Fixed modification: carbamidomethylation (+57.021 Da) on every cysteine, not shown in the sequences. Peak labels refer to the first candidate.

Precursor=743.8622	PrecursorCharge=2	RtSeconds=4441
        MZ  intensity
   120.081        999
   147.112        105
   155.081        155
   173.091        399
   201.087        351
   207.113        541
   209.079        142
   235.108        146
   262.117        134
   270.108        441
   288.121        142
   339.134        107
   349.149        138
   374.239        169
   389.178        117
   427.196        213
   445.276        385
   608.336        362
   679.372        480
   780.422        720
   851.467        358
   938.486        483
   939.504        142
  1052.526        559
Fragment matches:
* 147.112 = y1 +K
* 374.239 = y3 +NI
* 445.276 = y4 +A
* 608.336 = y5 +Y
* 679.372 = y6 +A
* 780.422 = y7 +T
* 851.467 = y8 +A
* 938.486 = y9 +S
* 1052.526 = y10 +N
* 201.087 = b2 +EA
* 288.121 = b3 +S
* 270.108 = b3-H2O
* 173.091 = a2
* 207.113 = int SF-CO
* 235.108 = int SF
* 262.117 = int FN
* 349.149 = int SFN
* 120.081 = immonium F
Interpretation: EASFNSATAYANIK
P(correct): 99%
Other contenders: none close
PTMs: none
Molecular formula: C65H99N17O23
Theoretical neutral mass: 1485.7100 Da
Source protein: Uncharacterized protein (CHLRE_10g463350v5, A8I1E4)
Position in protein: 37-50
Measured neutral mass: 1485.710 Da
Order taken from the database: E1-A2, N12-I13

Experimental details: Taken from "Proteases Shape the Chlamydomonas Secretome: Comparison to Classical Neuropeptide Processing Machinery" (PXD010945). The sample comes from Chlamydomonas reinhardtii. Soluble mating secretome separated by SDS-PAGE, gel slices in-gel digested with trypsin; nanoUPLC C18 reversed-phase, 3-35% acetonitrile gradient, Orbitrap Fusion DDA; Mascot search. Recorded for this sample: material: soluble secretome of mating gametes; extract: SDS-PAGE gel slice, tryptic digest. Proteins were proteolysed with trypsin. Acquisition was done on Orbitrap Fusion.